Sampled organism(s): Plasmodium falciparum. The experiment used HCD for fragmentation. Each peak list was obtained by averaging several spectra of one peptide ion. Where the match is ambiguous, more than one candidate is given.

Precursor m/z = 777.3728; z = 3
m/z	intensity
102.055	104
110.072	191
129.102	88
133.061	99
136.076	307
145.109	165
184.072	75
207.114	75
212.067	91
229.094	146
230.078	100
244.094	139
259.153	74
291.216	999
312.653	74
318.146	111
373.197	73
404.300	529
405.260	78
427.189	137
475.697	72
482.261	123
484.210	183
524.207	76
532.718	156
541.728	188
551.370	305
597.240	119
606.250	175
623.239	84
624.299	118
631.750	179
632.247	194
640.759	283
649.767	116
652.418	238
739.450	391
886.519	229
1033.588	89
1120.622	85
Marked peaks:
  291.22 y1
  404.30 y2
  551.37 y3
  652.42 y4
  739.45 y5
  886.52 y6
  1033.59 y7
  1120.62 y8
  259.15 b1
  373.20 b2
  624.30 b4
  312.65 b4++
  427.19 b6++
  484.21 b7++
  475.70 b7-NH3++
  532.72 b8-NH3++
  597.24 b9-NH3++
  640.76 b10-NH3++
  482.26 a3
  229.09 internal-NN
  230.08 internal-ND
  244.09 internal-NE
  102.06 imm E
  110.07 imm H
  145.11 whole tag
Top candidate: [+144.1021]-NNHNNDNNESFFSTFIK[+144.1021]
ID confidence: 0.99
Other candidates: none close
Chemical formula: C96[13C]6H148N28[15N]2O33 | Monoisotopic mass: 2329.0967 Da | Matched intensity: 73% | Cleavages seen: 13 of 16 | Stretches of unproven order: H3-N4, N5-D6, N8-E9